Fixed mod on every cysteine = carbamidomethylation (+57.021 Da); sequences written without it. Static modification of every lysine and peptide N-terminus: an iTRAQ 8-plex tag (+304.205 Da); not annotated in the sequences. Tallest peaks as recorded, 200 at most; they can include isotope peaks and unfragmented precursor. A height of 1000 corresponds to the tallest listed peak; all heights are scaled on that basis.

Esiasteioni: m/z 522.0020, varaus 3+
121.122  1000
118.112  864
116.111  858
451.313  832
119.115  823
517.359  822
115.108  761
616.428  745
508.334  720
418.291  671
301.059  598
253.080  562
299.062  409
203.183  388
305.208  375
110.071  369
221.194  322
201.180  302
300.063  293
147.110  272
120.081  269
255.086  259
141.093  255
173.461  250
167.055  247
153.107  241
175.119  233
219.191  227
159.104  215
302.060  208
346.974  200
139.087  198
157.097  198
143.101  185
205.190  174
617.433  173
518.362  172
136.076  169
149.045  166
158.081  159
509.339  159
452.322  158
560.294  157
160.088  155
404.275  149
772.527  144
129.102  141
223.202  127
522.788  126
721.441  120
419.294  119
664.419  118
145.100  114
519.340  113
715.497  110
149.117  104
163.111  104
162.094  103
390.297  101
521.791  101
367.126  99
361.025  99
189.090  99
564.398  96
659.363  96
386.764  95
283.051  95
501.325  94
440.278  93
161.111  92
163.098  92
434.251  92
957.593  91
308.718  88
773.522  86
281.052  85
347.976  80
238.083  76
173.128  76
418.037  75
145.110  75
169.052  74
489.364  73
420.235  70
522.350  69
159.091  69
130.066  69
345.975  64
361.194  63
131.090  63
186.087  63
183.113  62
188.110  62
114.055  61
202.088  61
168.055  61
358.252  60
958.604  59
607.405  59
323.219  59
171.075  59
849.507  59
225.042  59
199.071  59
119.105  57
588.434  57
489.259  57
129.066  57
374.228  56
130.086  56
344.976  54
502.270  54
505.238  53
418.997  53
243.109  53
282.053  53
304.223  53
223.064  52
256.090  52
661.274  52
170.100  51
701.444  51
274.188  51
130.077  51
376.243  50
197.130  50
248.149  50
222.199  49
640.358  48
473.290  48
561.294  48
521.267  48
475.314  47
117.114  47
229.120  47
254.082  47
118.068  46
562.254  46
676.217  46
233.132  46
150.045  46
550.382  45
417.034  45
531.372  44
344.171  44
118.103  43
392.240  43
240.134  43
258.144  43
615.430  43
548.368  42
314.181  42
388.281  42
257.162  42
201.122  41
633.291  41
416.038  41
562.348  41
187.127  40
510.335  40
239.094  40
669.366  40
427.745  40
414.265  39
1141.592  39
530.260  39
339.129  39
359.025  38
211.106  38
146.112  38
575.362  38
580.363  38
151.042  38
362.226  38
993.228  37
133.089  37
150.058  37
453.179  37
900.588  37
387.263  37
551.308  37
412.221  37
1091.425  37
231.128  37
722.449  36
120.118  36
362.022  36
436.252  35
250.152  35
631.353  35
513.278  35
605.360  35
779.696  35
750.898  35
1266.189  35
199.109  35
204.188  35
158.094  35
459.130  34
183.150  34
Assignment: LVVVGAGGVGK 99%
Modified residues: only the fixed ones; Elemental formula: C57[13C]14H126N18[15N]2O18; Monoisotopic mass: 1562.9969 Da; Cleavages seen: 10 of 10; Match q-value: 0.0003; Measured neutral mass: 1562.984 Da
Fragment matches:
451.313: y1 +K
508.334: y2 +G
607.405: y3 +V
664.419: y4 +G
721.441: y5 +G
849.507: y7 +GA
418.291: b1 +L
517.359: b2 +V
616.428: b3 +V
715.497: b4 +V
772.527: b5 +G
957.593: b8 +AGG
390.297: a1
489.364: a2
588.434: a3
186.087: int. GAG
305.208: intact tag
115.108: reporter ion
116.111: reporter ion
117.114: reporter ion
118.103: reporter ion
118.112: reporter ion
119.105: reporter ion
119.115: reporter ion
120.118: reporter ion
121.122: reporter ion
419.294: b1 isotope
509.339: y2 isotope
518.362: b2 isotope
617.433: b3 isotope
722.449: y5 isotope
958.604: b8 isotope

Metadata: Sample from Sus scrofa domesticus. Recorded for this sample: run type: fraction series; strain: Duroc x Landrace x Large White crossbred; material: longissimus dorsi skeletal muscle; multiplexed diets: control (1.31% lysine), lysine deficiency (0.83% lysine), lysine rescue, pooled reference; fraction: 8. enzyme=trypsin. MS/MS on Orbitrap Fusion, fragmentation by HCD.